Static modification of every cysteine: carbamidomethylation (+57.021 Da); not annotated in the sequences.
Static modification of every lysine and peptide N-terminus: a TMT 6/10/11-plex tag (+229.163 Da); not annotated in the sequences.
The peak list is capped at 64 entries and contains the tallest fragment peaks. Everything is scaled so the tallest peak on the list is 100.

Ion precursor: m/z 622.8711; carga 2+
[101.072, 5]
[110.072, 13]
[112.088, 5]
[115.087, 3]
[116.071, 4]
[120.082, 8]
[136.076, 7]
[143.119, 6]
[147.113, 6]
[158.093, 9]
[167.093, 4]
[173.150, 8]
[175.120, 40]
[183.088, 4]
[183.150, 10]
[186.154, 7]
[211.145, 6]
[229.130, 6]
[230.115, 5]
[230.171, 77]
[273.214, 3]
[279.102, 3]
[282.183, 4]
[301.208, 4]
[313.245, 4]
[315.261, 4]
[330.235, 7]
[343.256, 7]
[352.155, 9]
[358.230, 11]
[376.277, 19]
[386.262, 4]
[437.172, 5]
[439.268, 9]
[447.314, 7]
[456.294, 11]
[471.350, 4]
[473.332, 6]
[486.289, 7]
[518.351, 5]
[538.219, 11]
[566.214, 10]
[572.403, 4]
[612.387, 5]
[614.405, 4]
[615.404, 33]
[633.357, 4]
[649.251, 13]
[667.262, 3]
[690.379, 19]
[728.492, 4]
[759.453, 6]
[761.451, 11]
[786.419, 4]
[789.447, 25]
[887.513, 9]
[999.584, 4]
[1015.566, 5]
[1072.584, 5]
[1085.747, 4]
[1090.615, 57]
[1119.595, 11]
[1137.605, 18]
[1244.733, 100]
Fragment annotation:
y1: 175.120
y4: 456.294
y6: 612.387
y7: 759.453
y8: 887.513
b1: 358.230
b2: 486.289
b3: 633.357
b4: 690.379
b5: 789.447
b7: 999.584
y1-NH3: 158.093
y2-NH3: 229.130
y4-NH3: 439.268
a1: 330.235
a5: 761.451
p: 1244.733
int. PIA: 282.183
Imm-Q: 101.072
Imm-R-NH3: 112.088
Imm-F: 120.082
whole tag: 230.171
Matches:
#1 QQFGVPIAR - 99%
Mods: only the fixed ones | Elemental formula: C54[13C]4H94N15[15N]O14 | Monoisotopic mass: 1243.7240 Da | Precursor error: +2.9 ppm | Intensity explained: 52% | Source protein: Acyl-CoA dehydrogenase (H16_A1068, Q0KCR2) | Position in protein: 256-264 | Taxon: Cupriavidus necator | Residues whose order the peaks leave open: P6-I7

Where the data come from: The sample was obtained from Cupriavidus necator H16. Sample details: strain: H16; material: cells. The proteins had been digested by trypsin. Instrument of acquisition: Q Exactive. Where isotope peaks gave a fragment's charge, it was converted to its singly charged m/z.